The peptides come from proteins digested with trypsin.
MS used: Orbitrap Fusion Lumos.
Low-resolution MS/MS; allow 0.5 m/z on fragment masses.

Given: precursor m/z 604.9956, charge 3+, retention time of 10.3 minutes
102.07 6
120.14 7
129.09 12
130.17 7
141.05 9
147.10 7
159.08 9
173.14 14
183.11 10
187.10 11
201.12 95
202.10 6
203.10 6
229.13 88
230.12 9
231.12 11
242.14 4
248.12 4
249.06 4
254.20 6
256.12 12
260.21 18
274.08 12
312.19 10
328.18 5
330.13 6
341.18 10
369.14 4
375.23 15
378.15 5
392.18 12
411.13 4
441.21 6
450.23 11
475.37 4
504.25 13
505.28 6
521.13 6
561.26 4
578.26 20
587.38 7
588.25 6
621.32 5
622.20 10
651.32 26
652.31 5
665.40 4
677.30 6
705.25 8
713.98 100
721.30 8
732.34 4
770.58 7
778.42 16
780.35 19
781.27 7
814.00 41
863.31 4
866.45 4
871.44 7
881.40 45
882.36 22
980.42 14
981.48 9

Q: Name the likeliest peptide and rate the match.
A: ADSLPRPQGITVQFAGR, 99%

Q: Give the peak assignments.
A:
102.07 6 ?
120.14 7 imm(F)
129.09 12 ?
130.17 7 ?
141.05 9 ?
147.10 7 ?
159.08 9 a2
173.14 14 ?
183.11 10 ?
187.10 11 b2
201.12 95 ?
202.10 6 ?
203.10 6 ?
229.13 88 ?
230.12 9 ?
231.12 11 ?
242.14 4 ?
248.12 4 ?
249.06 4 ?
254.20 6 ?
256.12 12 b3-H2O
260.21 18 ?
274.08 12 b3
312.19 10 ?
328.18 5 ?
330.13 6 ?
341.18 10 ?
369.14 4 ?
375.23 15 ?
378.15 5 ?
392.18 12 ?
411.13 4 ?
441.21 6 ?
450.23 11 y4
475.37 4 ?
504.25 13 ?
505.28 6 ?
521.13 6 ?
561.26 4 y5-NH3
578.26 20 y5
587.38 7 y11²⁺
588.25 6 ?
621.32 5 ?
622.20 10 ?
651.32 26 ?
652.31 5 ?
665.40 4 y12²⁺
677.30 6 y6
705.25 8 ?
713.98 100 y13²⁺
721.30 8 ?
732.34 4 ?
770.58 7 y14²⁺
778.42 16 y7
780.35 19 ?
781.27 7 ?
814.00 41 y15²⁺
863.31 4 ?
866.45 4 ?
871.44 7 y16²⁺
881.40 45 ?
882.36 22 ?
980.42 14 ?
981.48 9 ?